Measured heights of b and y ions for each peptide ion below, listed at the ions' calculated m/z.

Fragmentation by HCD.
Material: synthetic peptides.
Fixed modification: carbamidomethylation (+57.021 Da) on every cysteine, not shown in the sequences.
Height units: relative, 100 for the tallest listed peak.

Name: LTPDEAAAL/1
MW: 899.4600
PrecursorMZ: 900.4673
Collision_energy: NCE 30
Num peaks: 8
203.139 12 y2
215.139 20 b2
556.261 17 b5
627.298 27 b6
686.336 100 y7
698.336 15 b7
769.373 21 b8
787.383 36 y8

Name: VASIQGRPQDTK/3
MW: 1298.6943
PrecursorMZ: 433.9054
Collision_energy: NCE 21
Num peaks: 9
171.113 16 b2
248.160 14 y2
258.145 2 b3
401.214 3 y7++
465.244 8 y8++
521.786 6 y9++
526.778 2 b10++
565.302 100 y10++
600.820 56 y11++

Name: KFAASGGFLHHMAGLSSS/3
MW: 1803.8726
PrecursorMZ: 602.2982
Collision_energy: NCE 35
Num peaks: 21
106.050 54 y1
193.082 80 y2
276.171 14 b2
280.114 9 y3
347.208 10 b3
418.245 6 b4
505.277 5 b5
508.769 8 b10++
562.298 2 b6
577.299 60 b11++
619.320 6 b7
642.819 35 b12++
678.338 28 b13++
706.848 100 b14++
763.390 24 b15++
766.388 11 b8
806.906 10 b16++
850.422 4 b17++
879.472 12 b9
1016.531 38 b10
1153.590 3 b11

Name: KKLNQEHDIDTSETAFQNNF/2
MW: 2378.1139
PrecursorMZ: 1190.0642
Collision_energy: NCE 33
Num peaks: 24
166.086 7 y1
257.197 15 b2
280.129 21 y2
370.281 16 b3
394.172 35 y3
484.324 10 b4
522.231 30 y4
611.315 10 b10++
612.383 13 b5
661.839 10 b11++
669.299 16 y5
705.355 13 b12++
741.425 36 b6
769.876 40 b13++
820.400 57 b14++
855.918 100 b15++
878.484 38 b7
929.453 63 b16++
993.511 100 b8
1050.503 18 b18++
1106.595 39 b9
1221.622 36 b10
1322.670 9 b11
1538.745 6 b13

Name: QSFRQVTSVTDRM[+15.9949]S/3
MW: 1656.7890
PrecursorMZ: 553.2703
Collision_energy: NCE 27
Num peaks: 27
106.050 6 y1
216.098 3 b2
313.134 11 y5++
324.167 6 b5++
362.668 7 y6++
363.166 2 b3
373.701 11 b6++
409.186 7 y3
424.225 11 b7++
456.708 5 y8++
467.741 9 b8++
517.275 2 b9++
519.267 5 b4
524.213 21 y4
567.799 2 b10++
625.261 100 y5
647.326 8 b5
648.322 5 y11++
721.856 16 y12++
724.329 24 y6
746.394 13 b6
765.372 18 y13++
776.880 2 b13++
811.361 52 y7
847.442 7 b7
912.409 27 y8
934.474 9 b8